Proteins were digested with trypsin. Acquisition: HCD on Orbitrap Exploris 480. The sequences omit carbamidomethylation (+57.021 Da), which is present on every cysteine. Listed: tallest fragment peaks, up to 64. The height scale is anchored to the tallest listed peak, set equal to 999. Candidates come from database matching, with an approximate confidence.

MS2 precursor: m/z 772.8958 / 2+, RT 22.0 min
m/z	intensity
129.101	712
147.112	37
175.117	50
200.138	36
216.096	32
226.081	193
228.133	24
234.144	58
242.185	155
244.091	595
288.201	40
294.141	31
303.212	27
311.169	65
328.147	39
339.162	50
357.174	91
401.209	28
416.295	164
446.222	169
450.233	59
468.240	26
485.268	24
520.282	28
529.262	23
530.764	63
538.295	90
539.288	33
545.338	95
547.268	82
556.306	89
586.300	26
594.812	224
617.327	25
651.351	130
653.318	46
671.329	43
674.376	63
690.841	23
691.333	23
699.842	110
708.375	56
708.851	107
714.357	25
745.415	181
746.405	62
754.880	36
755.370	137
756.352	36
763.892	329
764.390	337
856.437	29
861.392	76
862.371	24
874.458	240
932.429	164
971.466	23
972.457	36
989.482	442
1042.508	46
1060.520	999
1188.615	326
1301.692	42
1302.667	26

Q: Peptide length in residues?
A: Residues: 13.

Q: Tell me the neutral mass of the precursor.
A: It is 1543.777 Da, since (m/z − 1.00728) × 2 gives that value.

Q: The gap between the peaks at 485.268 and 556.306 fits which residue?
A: The gap amounts to 71.038; the matching residue is alanine (A) at residue mass 71.037.

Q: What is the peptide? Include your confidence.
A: ENLKADEAEELRK
Match confidence: 0.99
Alternative assignments: none in contention

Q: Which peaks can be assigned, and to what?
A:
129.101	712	y_1-18
147.112	37	y_1
175.117	50	?
200.138	36	KA internal
216.096	32	a_2
226.081	193	b_2-18
228.133	24	NL internal
234.144	58	?
242.185	155	LK internal
244.091	595	b_2
288.201	40	?
294.141	31	?
303.212	27	y_2
311.169	65	?
328.147	39	?
339.162	50	b_3-18
357.174	91	b_3
401.209	28	?
416.295	164	y_3
446.222	169	?
450.233	59	?
468.240	26	b_4-17
485.268	24	b_4
520.282	28	?
529.262	23	?
530.764	63	y_9^2+
538.295	90	b_5-18
539.288	33	?
545.338	95	y_4
547.268	82	?
556.306	89	b_5
586.300	26	y_10-17^2+
594.812	224	y_10^2+
617.327	25	?
651.351	130	y_11^2+
653.318	46	b_6-18
671.329	43	b_6
674.376	63	y_5
690.841	23	b_12-18^2+
691.333	23	b_12-17^2+
699.842	110	b_12^2+
708.375	56	y_12^2+
708.851	107	?
714.357	25	?
745.415	181	y_6
746.405	62	?
754.880	36	?
755.370	137	?
756.352	36	?
763.892	329	prec-18^2+
764.390	337	prec-18^2+ isotope
856.437	29	?
861.392	76	?
862.371	24	?
874.458	240	y_7
932.429	164	?
971.466	23	y_8-18
972.457	36	y_8-17
989.482	442	y_8
1042.508	46	y_9-18
1060.520	999	y_9
1188.615	326	y_10
1301.692	42	y_11
1302.667	26	?

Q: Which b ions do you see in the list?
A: b2, b3, b4, b5, b6 and b12.

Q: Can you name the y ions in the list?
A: y1, y2, y3, y4, y5, y6, y7, y8, y9, y10, y11 and y12.

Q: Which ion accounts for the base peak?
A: Peak m/z 1060.520 -> y_9: the last 9 residues (ADEAEELRK), charge 1+.

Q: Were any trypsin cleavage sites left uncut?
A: 2 left uncut: after K4 and R12.